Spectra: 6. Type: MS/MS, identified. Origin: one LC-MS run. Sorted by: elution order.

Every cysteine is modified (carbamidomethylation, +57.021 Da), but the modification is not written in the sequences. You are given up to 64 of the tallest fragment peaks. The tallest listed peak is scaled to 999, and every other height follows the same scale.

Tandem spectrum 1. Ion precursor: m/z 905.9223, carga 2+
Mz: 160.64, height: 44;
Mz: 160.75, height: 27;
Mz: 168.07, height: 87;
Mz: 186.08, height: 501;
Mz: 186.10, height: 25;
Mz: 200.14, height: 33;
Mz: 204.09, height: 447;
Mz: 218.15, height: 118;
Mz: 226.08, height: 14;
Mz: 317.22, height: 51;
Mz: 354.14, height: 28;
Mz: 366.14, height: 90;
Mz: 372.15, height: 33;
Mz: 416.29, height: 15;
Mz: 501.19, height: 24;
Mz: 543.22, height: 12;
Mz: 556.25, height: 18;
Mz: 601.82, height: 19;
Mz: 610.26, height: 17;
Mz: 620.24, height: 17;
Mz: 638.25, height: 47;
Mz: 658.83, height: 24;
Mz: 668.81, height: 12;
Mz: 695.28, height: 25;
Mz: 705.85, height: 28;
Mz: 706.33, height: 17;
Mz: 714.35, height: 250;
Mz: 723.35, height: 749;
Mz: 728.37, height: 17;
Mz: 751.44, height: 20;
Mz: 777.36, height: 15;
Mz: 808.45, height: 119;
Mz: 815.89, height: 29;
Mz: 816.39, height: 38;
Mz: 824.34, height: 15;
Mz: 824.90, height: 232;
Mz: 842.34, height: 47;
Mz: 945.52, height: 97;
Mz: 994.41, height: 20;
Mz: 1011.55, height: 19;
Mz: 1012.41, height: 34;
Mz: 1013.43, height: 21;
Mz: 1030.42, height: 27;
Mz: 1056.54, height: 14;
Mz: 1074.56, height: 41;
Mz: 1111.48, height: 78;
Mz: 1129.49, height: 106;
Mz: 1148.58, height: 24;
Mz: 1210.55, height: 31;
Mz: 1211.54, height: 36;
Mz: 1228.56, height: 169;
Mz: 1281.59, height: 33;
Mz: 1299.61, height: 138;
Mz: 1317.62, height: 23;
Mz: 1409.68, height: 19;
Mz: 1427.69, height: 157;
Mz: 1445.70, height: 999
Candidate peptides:
1) ENQEHGFSTVVAK + O-linked sugar of composition HexNAc1Hex1 (+365.132 Da) (site open) (strong)
Observed mass: 1809.830 Da
Annotated peaks: 218.15 is y2 | 317.22 is y3 | 416.29 is y4 | 751.44 is y7 | 808.45 is y8 | 945.52 is y9 | 1074.56 is y10 | 601.82 is y11(2+) | 658.83 is y12(2+) | 372.15 is b3 | 501.19 is b4 | 638.25 is b5 | 695.28 is b6 | 842.34 is b7 | 1030.42 is b9 | 1129.49 is b10 | 1228.56 is b11 | 1299.61 is b12 | 200.14 is y2-18 | 1056.54 is y10-18 | 226.08 is b2-18 | 354.14 is b3-18 | 620.24 is b5-18 | 824.34 is b7-18 | 1012.41 is b9-18 | 1111.48 is b10-18 | 556.25 is b10-18(2+) | 1210.55 is b11-18 | 1211.54 is b11-17 | 1281.59 is b12-18 | 610.26 is a5 | 168.07 is HexNAc-2H2O oxonium | 186.08 is HexNAc-H2O oxonium | 204.09 is HexNAc oxonium | 366.14 is HexHexNAc oxonium | 723.35 is Y0(2+) | 824.90 is Y1(2+) | 1445.70 is Y0

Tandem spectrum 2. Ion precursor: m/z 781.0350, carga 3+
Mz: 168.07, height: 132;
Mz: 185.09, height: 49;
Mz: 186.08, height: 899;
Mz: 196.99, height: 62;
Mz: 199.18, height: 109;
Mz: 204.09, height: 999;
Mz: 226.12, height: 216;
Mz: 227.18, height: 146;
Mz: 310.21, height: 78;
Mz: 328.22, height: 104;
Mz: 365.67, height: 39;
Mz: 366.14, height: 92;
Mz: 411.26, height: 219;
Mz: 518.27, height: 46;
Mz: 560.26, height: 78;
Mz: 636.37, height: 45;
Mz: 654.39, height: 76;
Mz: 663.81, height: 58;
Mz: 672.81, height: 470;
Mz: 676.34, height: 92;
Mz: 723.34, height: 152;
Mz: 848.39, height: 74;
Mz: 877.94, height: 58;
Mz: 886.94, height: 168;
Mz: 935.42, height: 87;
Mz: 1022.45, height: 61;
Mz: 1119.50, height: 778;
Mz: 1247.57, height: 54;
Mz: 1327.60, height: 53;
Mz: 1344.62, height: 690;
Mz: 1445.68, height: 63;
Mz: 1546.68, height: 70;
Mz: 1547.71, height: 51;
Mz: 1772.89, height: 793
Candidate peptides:
1) ILTTPQPSSGDASANTGR, carrying O-linked sugar of composition HexNAc2Hex1 (+568.212 Da) at an undetermined site (strong)
Observed mass: 2340.083 Da
Annotated peaks: 518.27 is y5 | 676.34 is y7 | 848.39 is y9 | 935.42 is y10 | 1022.45 is y11 | 1119.50 is y12 | 560.26 is y12(2+) | 1247.57 is y13 | 1344.62 is y14 | 672.81 is y14(2+) | 1445.68 is y15 | 723.34 is y15(2+) | 227.18 is b2 | 328.22 is b3 | 1327.60 is y14-17 | 663.81 is y14-18(2+) | 310.21 is b3-18 | 411.26 is b4-18 | 636.37 is b6-18 | 199.18 is a2 | 168.07 is HexNAc-2H2O oxonium | 186.08 is HexNAc-H2O oxonium | 204.09 is HexNAc oxonium | 366.14 is HexHexNAc oxonium | 886.94 is Y0(2+) | 1772.89 is Y0 | 185.09 is int. PS | 226.12 is int. PQ

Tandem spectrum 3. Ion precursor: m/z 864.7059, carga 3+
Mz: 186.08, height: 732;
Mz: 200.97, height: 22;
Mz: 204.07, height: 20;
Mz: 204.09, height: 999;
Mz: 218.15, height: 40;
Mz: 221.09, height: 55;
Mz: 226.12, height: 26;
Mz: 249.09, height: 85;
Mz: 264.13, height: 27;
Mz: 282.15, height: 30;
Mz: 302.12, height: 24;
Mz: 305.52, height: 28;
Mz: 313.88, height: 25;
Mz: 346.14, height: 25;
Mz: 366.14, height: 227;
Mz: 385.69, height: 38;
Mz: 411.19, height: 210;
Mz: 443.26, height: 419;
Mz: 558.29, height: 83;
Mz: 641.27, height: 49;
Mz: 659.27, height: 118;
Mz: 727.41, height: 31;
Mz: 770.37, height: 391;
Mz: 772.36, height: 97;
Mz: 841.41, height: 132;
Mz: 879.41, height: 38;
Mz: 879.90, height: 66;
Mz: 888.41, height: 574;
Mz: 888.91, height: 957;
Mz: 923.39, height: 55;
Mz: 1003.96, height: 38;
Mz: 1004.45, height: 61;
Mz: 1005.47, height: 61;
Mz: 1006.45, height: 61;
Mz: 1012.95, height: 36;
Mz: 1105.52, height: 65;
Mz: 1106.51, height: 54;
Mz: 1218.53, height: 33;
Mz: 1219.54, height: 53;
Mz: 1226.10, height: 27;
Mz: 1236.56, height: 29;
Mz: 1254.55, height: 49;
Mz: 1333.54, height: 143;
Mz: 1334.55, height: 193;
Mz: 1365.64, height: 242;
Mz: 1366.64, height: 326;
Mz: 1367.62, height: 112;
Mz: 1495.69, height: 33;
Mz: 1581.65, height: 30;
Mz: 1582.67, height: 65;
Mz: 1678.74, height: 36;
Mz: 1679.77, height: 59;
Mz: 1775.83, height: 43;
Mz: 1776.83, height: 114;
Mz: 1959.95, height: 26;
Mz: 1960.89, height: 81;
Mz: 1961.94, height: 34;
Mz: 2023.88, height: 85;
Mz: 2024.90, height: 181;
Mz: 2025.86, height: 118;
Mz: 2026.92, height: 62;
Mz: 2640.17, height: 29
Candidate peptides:
1) M[Oxidation]TPPSEPYTYAPDDPQAK + O-linked sugar of composition HexNAc2Hex1 (+568.212 Da) (site open) (strong)
Observed mass: 2591.096 Da
Annotated peaks: 218.15 is y2 | 443.26 is y4 | 558.29 is y5 | 770.37 is y7 | 385.69 is y7(2+) | 841.41 is y8 | 1105.52 is y10 | 1365.64 is y12 | 1678.74 is y15 | 1775.83 is y16 | 888.41 is y16(2+) | 249.09 is b2 | 346.14 is b3 | 659.27 is b6 | 1254.55 is b11 | 1581.65 is b14 | 879.41 is y16-18(2+) | 879.90 is y16-17(2+) | 282.15 is b3-64 | 641.27 is b6-18 | 221.09 is a2 | 186.08 is HexNAc-H2O oxonium | 204.09 is HexNAc oxonium | 366.14 is HexHexNAc oxonium | 2023.88 is Y0 | 411.19 is int. PPSE | 888.91 is y16(2+)+i | 1366.64 is y12+i | 2024.90 is Y0+i

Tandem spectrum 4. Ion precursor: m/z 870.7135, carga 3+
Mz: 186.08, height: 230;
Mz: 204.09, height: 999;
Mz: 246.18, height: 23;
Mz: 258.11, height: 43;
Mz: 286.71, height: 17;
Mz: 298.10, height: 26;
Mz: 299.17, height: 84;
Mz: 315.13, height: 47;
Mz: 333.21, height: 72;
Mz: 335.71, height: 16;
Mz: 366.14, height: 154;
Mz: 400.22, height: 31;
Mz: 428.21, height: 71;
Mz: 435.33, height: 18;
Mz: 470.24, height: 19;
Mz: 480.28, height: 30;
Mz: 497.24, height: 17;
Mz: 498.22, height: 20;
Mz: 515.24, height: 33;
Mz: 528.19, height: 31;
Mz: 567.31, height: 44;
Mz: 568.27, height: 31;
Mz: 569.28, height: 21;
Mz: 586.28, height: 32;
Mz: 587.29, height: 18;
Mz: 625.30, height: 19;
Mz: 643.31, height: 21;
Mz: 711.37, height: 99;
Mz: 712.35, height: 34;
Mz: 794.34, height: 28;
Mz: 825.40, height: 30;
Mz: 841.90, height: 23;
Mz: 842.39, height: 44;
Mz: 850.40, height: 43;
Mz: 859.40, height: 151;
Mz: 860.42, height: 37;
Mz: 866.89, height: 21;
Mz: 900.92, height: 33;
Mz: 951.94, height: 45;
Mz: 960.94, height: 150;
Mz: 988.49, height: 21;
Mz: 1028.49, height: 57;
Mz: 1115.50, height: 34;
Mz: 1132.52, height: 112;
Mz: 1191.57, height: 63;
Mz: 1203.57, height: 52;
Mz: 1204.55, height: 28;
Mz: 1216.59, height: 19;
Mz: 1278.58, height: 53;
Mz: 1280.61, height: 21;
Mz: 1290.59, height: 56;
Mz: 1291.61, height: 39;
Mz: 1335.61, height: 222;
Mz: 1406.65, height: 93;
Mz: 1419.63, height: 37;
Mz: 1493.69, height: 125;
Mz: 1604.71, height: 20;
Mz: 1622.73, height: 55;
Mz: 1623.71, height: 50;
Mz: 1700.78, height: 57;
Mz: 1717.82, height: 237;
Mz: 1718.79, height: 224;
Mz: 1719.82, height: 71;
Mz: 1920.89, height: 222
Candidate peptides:
1) LGQESAGSYN[Glycan:HexNAc2Hex3]GSSFSVK (strong)
Cleavages seen: 13 of 16; Source protein: Secretory-abundant heat soluble protein 2 (SAHS2, J7MAN2); Observed mass: 2609.119 Da
Annotated peaks: 246.18 is y2 | 333.21 is y3 | 480.28 is y4 | 567.31 is y5 | 711.37 is y7 | 825.40 is y8 | 988.49 is y9 | 1132.52 is y11 | 1203.57 is y12 | 1290.59 is y13 | 1419.63 is y14 | 1604.71 is y16 | 299.17 is b3 | 428.21 is b4 | 515.24 is b5 | 586.28 is b6 | 643.31 is b7 | 1115.50 is y11-17 | 794.34 is y16-17(2+) | 497.24 is b5-18 | 498.22 is b5-17 | 568.27 is b6-18 | 625.30 is b7-18 | 400.22 is a4 | 186.08 is HexNAc-H2O oxonium | 204.09 is HexNAc oxonium | 366.14 is HexHexNAc oxonium | 528.19 is Hex2HexNAc oxonium | 859.40 is Y0(2+) | 960.94 is Y1(2+) | 1717.82 is Y0 | 1920.89 is Y1 | 258.11 is int. QE | 315.13 is int. GQE

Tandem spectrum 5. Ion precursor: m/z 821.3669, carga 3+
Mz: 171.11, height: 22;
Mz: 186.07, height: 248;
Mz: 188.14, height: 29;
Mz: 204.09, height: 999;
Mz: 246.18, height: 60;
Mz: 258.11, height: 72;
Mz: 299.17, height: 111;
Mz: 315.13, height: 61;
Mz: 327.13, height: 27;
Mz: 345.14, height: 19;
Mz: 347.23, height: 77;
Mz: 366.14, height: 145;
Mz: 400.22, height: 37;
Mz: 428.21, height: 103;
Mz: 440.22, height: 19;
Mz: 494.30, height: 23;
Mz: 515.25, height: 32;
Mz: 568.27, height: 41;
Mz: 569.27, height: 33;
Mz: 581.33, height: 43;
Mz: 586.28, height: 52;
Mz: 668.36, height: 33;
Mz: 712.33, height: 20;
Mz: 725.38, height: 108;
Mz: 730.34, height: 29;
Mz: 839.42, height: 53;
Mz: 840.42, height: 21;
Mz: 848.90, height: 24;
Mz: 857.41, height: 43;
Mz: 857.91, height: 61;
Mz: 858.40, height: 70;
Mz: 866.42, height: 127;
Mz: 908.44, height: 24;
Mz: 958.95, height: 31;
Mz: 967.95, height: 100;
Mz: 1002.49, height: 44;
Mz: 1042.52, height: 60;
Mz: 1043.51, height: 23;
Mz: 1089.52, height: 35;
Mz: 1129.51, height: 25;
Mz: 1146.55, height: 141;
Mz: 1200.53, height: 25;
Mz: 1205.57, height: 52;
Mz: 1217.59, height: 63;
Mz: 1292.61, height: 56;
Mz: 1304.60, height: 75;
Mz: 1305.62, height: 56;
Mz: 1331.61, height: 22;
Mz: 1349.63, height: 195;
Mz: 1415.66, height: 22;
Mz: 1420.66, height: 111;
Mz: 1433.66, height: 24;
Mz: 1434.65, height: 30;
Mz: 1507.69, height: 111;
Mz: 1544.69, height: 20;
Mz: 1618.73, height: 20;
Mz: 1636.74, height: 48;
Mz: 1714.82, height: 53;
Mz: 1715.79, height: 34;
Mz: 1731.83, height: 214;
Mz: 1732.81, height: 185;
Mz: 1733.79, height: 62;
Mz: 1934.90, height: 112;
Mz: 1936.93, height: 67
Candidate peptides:
1) LGQESAGSYN[Glycan:HexNAc2Hex2]GSSFTVK (strong)
Cleavages seen: 15 of 16; Source protein: SAHS8 (RvY_02430-1, A0A1D1UJQ1); Observed mass: 2461.079 Da
Annotated peaks: 246.18 is y2 | 347.23 is y3 | 494.30 is y4 | 581.33 is y5 | 668.36 is y6 | 725.38 is y7 | 839.42 is y8 | 1002.49 is y9 | 1089.52 is y10 | 1146.55 is y11 | 1217.59 is y12 | 1304.60 is y13 | 1433.66 is y14 | 1618.73 is y16 | 171.11 is b2 | 299.17 is b3 | 428.21 is b4 | 515.25 is b5 | 586.28 is b6 | 730.34 is b8 | 1129.51 is y11-17 | 1415.66 is y14-18 | 1544.69 is y15-17 | 568.27 is b6-18 | 569.27 is b6-17 | 712.33 is b8-18 | 400.22 is a4 | 186.07 is HexNAc-H2O oxonium | 204.09 is HexNAc oxonium | 366.14 is HexHexNAc oxonium | 866.42 is Y0(2+) | 967.95 is Y1(2+) | 1731.83 is Y0 | 1934.90 is Y1 | 258.11 is int. QE | 315.13 is int. GQE | 327.13 is int. QES-18 | 345.14 is int. QES

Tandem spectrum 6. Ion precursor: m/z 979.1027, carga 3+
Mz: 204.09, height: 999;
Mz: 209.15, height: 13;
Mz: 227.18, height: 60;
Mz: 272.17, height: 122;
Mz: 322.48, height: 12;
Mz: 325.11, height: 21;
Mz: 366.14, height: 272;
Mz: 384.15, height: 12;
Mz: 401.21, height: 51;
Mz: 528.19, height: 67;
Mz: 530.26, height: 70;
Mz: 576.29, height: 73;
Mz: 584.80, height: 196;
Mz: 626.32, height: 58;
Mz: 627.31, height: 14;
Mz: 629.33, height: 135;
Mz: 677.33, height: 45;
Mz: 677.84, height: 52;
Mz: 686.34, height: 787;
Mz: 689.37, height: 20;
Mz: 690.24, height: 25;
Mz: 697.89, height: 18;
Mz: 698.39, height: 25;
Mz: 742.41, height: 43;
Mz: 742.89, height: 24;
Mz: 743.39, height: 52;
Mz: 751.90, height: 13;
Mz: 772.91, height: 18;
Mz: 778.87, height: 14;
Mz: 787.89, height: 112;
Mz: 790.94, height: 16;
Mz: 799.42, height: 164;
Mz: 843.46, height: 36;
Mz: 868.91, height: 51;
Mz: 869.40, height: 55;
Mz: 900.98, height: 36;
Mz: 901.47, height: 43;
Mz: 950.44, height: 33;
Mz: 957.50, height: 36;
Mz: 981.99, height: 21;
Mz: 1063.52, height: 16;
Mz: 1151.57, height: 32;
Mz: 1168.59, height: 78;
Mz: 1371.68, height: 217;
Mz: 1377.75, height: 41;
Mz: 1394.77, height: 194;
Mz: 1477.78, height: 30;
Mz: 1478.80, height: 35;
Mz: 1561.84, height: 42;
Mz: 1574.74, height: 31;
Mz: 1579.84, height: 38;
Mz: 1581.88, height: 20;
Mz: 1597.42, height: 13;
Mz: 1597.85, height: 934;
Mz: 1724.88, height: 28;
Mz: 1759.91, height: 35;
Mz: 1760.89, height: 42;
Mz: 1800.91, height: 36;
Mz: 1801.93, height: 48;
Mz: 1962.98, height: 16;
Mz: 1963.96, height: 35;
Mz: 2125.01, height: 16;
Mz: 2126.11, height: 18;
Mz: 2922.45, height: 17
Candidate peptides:
1) LLPN[Glycan:HexNAc2Hex7]NTIVEEPR (strong)
Cleavages seen: 8 of 11; Source protein: Vitellogenin (RvY_01073-1, A0A1D1UL42); Observed mass: 2934.286 Da
Annotated peaks: 272.17 is y2 | 401.21 is y3 | 530.26 is y4 | 629.33 is y5 | 742.41 is y6 | 843.46 is y7 | 957.50 is y8 | 1168.59 is y10 | 584.80 is y10(2+) | 227.18 is b2 | 1151.57 is y10-17 | 576.29 is y10-17(2+) | 204.09 is HexNAc oxonium | 366.14 is HexHexNAc oxonium | 528.19 is Hex2HexNAc oxonium | 697.89 is Y0(2+) | 799.42 is Y1(2+) | 900.98 is Y2(2+) | 981.99 is Y3(2+) | 1394.77 is Y0 | 1597.85 is Y1 | 1800.91 is Y2 | 1962.98 is Y3 | 2125.01 is Y4 | 698.39 is Y0(2+)+i

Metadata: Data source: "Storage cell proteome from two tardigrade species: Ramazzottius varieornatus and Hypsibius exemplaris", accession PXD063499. Organisms in this study: Ramazzottius varieornatus and Hypsibius exemplaris. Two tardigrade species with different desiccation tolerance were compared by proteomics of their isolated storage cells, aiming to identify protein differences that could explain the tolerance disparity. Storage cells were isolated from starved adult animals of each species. Sample details: material: storage cells; treatment: starved 48 h. Digested with trypsin. Acquired on Orbitrap Exploris 480 with HCD.